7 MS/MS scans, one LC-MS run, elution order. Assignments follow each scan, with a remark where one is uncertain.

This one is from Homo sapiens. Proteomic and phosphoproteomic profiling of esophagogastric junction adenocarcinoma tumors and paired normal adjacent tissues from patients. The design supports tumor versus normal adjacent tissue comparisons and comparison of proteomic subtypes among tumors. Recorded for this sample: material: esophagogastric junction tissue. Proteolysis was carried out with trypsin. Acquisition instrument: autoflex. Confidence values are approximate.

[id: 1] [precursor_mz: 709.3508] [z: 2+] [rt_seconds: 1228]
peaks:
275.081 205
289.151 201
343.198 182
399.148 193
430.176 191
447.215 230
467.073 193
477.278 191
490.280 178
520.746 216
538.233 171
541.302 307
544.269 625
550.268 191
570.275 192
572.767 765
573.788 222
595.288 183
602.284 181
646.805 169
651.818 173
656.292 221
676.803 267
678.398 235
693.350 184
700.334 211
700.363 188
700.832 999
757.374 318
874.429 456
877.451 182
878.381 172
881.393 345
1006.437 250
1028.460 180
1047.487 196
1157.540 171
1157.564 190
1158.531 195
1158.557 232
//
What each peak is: nothing assigned
Peptide call: no peptide assigned

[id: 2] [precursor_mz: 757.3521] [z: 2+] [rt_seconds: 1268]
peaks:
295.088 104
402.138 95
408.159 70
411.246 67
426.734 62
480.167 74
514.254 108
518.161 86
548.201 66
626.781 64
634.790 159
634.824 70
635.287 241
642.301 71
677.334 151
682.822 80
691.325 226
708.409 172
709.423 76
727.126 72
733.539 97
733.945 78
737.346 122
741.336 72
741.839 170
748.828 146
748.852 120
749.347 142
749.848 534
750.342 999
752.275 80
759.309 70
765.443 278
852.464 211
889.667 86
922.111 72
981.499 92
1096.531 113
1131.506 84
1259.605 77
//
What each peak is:
514.254 y4
642.301 y5 +Q
1131.506 b9
634.790 b10++ +H
691.325 b11++ +L
626.781 y10-H2O++
682.822 b11-NH3++
748.852 p-NH3++
635.287 b10++ M+1
749.347 p-NH3++ M+1
Peptide call: RSELEEQQMHLN - moderate, 80%; alternatively anything else - very low, 20%

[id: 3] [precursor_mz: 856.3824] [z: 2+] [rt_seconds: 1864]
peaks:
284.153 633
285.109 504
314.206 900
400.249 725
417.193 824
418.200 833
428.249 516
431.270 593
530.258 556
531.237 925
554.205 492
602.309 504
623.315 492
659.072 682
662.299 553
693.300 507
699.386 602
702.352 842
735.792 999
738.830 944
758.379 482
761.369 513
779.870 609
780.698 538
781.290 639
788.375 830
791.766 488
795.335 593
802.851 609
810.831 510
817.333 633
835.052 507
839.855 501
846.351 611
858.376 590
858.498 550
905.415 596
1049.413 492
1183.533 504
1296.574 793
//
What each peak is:
417.193 y4
531.237 y5 +N
428.249 b4
602.309 b6 +SS
788.375 b8 +GE
400.249 a4
Peptide call: ISQVSSGETEYNPTEA - high, 85%; alternatively anything else - very low, 15%
Modified residues: none
Calculated monoisotopic mass: 1710.7584 Da
Precursor error: -4.8 ppm
Matched intensity: 17%
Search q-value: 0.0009
Protein's organism: Homo sapiens
Specificity: one end was not made by the enzyme

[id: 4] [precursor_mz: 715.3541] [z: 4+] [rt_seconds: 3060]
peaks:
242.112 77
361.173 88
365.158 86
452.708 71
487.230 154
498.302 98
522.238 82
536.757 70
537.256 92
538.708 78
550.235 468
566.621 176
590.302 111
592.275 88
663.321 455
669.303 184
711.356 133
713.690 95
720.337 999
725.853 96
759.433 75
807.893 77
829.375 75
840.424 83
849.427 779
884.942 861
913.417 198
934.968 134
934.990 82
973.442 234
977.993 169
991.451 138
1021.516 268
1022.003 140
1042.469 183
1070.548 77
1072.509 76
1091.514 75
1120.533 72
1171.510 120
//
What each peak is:
498.302 y4
849.427 y14++
566.621 y14+++
884.942 y15++ +A
590.302 y15+++
977.993 y17++ +SV
1021.516 y18++ +S
713.690 y19+++ +P
365.158 b4
550.235 b6 +GQ
663.321 b7 +L
720.337 b8 +G
991.451 b11 +PSS
840.424 y14-H2O++
973.442 b11-H2O
487.230 b11-H2O++
1072.509 b12-H2O
536.757 b12-H2O++
537.256 b12-NH3++
522.238 a6
242.112 GPS internal
Peptide call: [Delta:H(2)C(2)]-GGHSGQLGPSSVAPSFRPEDELEHLTK - very low, 35%; alternatively anything else - moderate, 65%

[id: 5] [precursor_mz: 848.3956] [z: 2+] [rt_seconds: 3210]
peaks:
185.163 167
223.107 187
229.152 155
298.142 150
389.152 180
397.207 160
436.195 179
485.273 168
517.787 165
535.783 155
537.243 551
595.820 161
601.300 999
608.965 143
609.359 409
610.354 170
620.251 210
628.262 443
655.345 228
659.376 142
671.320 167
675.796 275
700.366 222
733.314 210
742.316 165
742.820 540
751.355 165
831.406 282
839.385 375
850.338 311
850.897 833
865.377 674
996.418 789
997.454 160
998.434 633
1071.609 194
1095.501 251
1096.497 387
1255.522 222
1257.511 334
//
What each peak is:
436.195 y3 +C[Carbamidomethyl]TR
537.243 y4 +T
865.377 y7 +N[Deamidated]NV
996.418 y8 +M
1255.522 y10 +C[Carbamidomethyl]V
628.262 y10++
742.316 y12++ +VE
601.300 b5
700.366 b6 +V
831.406 b7 +M
733.314 y12-H2O++
185.163 a2
839.385 p-H2O++
Peptide call: LVVEC[Carbamidomethyl]VMN[Deamidated]NVTC[Carbamidomethyl]TR - low, 50%; alternatively LVVEC[Carbamidomethyl]VMNN[Deamidated]VTC[Carbamidomethyl]TR - low, 50%
These differ only in where the modification sits.
Protein's organism: Homo sapiens

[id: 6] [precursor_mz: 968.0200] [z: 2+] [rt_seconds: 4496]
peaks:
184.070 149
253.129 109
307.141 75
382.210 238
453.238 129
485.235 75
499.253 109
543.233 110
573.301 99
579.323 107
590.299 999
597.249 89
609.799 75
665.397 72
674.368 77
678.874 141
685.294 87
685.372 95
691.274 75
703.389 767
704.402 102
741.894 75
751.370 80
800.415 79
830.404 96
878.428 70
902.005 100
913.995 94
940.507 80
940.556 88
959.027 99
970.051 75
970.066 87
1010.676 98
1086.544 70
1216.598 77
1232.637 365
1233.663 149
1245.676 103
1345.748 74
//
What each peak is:
579.323 y5
1232.637 y12
1345.748 y13 +L
741.894 y14++ +H
382.210 b5
453.238 b6 +A
590.299 b7 +H
703.389 b8 +L
678.874 b15++
685.372 b8-H2O
940.507 b11-H2O
959.027 p-H2O++
Peptide call: [Delta:H(2)C(2)]-AGAVGAHLPASGLDIFGDLK - very low, 35%; alternatively anything else - moderate, 65%

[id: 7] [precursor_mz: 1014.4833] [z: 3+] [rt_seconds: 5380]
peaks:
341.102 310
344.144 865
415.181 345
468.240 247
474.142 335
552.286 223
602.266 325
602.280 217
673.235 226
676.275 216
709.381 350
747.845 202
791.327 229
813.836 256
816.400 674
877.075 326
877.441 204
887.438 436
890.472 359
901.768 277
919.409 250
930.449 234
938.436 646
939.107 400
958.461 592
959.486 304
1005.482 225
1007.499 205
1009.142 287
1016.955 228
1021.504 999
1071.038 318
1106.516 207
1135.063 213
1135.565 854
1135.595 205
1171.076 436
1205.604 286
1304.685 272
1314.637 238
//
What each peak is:
602.266 y5
816.400 y7 +IT
887.438 y8 +A
1021.504 y18++
1071.038 y19++ +V
1135.063 y20++ +Q
344.144 b3 +DLD
415.181 b4 +A
1135.565 y20++ M+1
Peptide call: DLDANGDAQVDFSEFIVFVAAITSAC[Carbamidomethyl]HK picked at isotope +1 - very low, 30%; alternatively DLDAN[Deamidated]GDAQVDFSEFIVFVAAITSAC[Carbamidomethyl]HK - very low, 30%; alternatively DLDANGDAQ[Deamidated]VDFSEFIVFVAAITSAC[Carbamidomethyl]HK - very low, 15%; alternatively anything else - very low, 25%